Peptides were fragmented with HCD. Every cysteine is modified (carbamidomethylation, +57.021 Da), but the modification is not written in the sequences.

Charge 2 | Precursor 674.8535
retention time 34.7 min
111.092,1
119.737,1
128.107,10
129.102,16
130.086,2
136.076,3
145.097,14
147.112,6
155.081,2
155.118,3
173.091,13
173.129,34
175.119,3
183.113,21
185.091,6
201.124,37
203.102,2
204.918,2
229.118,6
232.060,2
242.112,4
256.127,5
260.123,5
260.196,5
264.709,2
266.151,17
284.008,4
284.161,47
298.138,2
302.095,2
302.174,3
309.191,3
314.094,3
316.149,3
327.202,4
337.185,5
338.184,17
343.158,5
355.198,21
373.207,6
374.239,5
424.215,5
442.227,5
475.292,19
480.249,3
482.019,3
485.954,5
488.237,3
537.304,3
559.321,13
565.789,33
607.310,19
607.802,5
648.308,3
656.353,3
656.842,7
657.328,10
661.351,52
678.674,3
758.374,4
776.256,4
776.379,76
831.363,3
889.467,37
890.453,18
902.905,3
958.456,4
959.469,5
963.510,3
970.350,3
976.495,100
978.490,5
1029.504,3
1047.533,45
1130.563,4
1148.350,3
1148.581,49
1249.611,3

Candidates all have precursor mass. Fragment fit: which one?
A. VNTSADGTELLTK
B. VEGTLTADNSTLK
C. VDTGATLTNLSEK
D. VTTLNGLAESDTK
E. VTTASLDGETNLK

E fits best. b and y ions that find a matching peak: 2 for A, 4 for B, 3 for C, 6 for D and 14 for E.

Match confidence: firm, 99%
Fragment assignments:
| m/z | ion |
|---|---|
| 129.102 | y1-H2O |
| 130.086 | y1-NH3 |
| 145.097 | internal TA-CO |
| 147.112 | y1 |
| 155.081 | internal TA-H2O |
| 173.091 | internal TA |
| 173.129 | a2 |
| 183.113 | b2-H2O |
| 185.091 | internal TT-H2O |
| 201.124 | b2 |
| 203.102 | internal TT |
| 229.118 | internal LD |
| 242.112 | internal TAS-H2O |
| 260.123 | internal TAS |
| 260.196 | y2 |
| 284.161 | b3-H2O |
| 298.138 | internal SLD-H2O |
| 302.174 | b3 |
| 316.149 | internal SLD |
| 355.198 | b4-H2O |
| 373.207 | b4 |
| 374.239 | y3 |
| 442.227 | b5-H2O |
| 475.292 | y4 |
| 565.789 | y11-H2O(2+) |
| 661.351 | y6 |
| 758.374 | y7-H2O |
| 776.379 | y7 |
| 889.467 | y8 |
| 959.469 | y9-NH3 |
| 976.495 | y9 |
| 1047.533 | y10 |
| 1130.563 | y11-H2O |
| 1148.581 | y11 |
| 1249.611 | y12 |